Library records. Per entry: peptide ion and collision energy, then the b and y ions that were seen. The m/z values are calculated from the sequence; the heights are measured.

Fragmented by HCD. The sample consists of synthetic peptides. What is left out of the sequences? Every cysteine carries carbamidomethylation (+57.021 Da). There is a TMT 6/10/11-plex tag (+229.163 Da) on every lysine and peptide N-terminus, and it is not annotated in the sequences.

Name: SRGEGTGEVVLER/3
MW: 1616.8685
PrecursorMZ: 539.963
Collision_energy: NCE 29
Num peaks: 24
175.119 65 y1
237.155 8 b2++
258.661 2 y4++
265.666 2 b3++
304.162 5 y2
308.195 1 y5++
330.187 29 b4++
358.698 6 b5++
409.222 8 b6++
417.246 16 y3
437.733 2 b7++
502.254 44 b8++
516.314 25 y4
551.788 57 b9++
601.322 84 b10++
615.382 24 y5
657.864 56 b11++
722.386 100 b12++
744.425 6 y6
801.446 14 y7
902.494 2 y8
959.516 12 y9
1102.569 1 b9
1145.580 5 y11

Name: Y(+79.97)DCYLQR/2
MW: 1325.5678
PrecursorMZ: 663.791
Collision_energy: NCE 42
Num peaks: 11
175.119 100 y1
303.178 23 y2
416.262 15 y3
473.200 19 b1
579.325 11 y4
588.227 61 b2
739.356 46 y5
748.257 60 b3
854.383 9 y6
911.321 30 b4
1024.405 6 b5

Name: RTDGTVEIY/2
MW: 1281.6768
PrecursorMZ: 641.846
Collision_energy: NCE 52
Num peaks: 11
182.081 34 y1
330.187 37 b4++
380.711 34 b5++
386.271 31 b1
430.245 8 b6++
487.319 17 b2
602.346 100 b3
624.324 7 y5
659.367 37 b4
760.415 44 b5
859.484 12 b6

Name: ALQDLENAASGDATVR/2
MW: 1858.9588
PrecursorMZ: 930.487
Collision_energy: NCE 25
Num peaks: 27
175.119 31 y1
274.187 4 y2
301.207 33 b1
375.235 4 y3
414.291 31 b2
446.272 100 y4
542.350 22 b3
561.299 2 y5
618.321 6 y6
657.377 80 b4
705.353 11 y7
770.461 14 b5
776.390 12 y8
847.427 10 y9
899.504 26 b6
961.470 22 y10
1013.547 9 b7
1084.584 13 b8
1090.512 13 y11
1155.621 12 b9
1203.596 47 y12
1318.623 13 y13
1414.701 38 b12
1446.682 13 y14
1485.738 3 b13
1559.766 12 y15
1685.854 6 b15

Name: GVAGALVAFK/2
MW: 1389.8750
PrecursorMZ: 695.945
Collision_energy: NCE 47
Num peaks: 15
287.192 72 b1
376.276 38 y1
386.260 53 b2
457.297 32 b3
514.319 67 b4
523.344 26 y2
585.356 100 b5
594.381 27 y3
693.450 9 y4
698.440 63 b6
797.508 24 b7
806.534 3 y5
868.545 8 b8
934.592 3 y7
1005.629 3 y8